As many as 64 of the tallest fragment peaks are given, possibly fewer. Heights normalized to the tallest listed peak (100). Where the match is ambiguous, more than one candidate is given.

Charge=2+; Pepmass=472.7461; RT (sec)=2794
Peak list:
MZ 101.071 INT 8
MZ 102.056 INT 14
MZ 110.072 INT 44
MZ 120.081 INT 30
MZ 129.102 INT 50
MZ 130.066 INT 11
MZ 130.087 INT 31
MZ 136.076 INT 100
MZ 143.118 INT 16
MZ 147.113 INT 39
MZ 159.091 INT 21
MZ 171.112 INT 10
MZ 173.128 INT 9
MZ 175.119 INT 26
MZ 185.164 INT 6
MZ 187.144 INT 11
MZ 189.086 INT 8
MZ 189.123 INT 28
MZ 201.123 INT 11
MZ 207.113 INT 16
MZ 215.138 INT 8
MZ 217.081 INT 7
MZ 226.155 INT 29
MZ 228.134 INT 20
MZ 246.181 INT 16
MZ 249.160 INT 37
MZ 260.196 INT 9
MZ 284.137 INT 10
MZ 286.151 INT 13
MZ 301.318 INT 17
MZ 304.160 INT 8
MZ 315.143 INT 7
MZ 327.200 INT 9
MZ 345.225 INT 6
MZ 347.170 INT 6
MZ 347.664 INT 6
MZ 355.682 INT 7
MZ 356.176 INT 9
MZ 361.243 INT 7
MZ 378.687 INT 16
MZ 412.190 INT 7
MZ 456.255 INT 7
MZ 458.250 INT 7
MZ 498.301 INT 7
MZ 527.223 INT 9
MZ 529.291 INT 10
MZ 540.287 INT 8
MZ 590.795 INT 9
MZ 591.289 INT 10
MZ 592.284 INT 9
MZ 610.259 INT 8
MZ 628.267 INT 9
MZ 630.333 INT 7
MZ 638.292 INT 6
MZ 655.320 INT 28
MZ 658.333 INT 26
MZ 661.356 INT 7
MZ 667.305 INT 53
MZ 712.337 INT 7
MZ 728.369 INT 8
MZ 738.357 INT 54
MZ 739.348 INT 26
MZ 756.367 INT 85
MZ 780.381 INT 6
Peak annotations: y2 189.123, b2 226.155, b4 540.287, b5 655.320, b6 756.367, b6++ 378.687, y2-H2O 171.112, b5-NH3 638.292, b6-H2O 738.357, b6-NH3 739.348, a6 728.369, internal-PWQD 527.223, imm. Q 101.071, imm. W 159.091
Candidates, best first: {"KPWQDTLG": 0.95}
Elemental formula: C43H65N11O13 | Calculated mass: 943.4763 Da | Mass error: +1.4 ppm | Backbone bonds with an ion: 4 of 7 | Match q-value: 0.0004 | Organism: Mus musculus

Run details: The sample was taken from Mus musculus. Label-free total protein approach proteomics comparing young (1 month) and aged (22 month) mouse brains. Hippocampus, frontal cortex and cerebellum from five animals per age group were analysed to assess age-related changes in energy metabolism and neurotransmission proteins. Conditions of this sample: strain: C57BL/10J; extract: SDS lysate, MED FASP LysC and trypsin digest. Protein cleavage by trypsin. Fragmentation by HCD; spectra measured on Q Exactive HF.